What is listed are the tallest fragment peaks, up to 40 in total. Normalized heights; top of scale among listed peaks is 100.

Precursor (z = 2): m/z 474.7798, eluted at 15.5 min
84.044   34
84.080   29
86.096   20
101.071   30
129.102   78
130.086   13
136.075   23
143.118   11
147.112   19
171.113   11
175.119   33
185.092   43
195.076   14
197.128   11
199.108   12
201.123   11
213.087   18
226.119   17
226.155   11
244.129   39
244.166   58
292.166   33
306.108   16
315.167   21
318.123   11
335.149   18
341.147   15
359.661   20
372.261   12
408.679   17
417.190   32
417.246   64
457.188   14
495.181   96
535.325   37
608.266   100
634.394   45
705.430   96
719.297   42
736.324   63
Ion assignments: 705.43 y6+ | 129.10 y1-H2O+ | 244.17 y2+ | 634.39 y5+ | 244.13 b3+ | 535.33 y4+ | 84.08 Imm-K-NH3 | 136.08 Imm-Y | 315.17 b4+ | 147.11 y1+ | 226.12 b3-H2O+ | 130.09 y1-NH3+ | 372.26 y3+ | 226.16 y2-H2O+
Top hit: SGVAVYKPK
P(correct): 99%
Modified residues: none
Theoretical neutral mass: 947.5440 Da
Error: +1.1 ppm
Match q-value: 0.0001
Neutral mass: 947.545 Da
Residues whose order the peaks leave open: S1-V3

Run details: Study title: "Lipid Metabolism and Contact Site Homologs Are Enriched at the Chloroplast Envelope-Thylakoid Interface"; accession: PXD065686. The origin of the sample is Lathyrus oleraceus. The peptides come from proteins digested with trypsin. The mass spectrometer was Orbitrap Eclipse.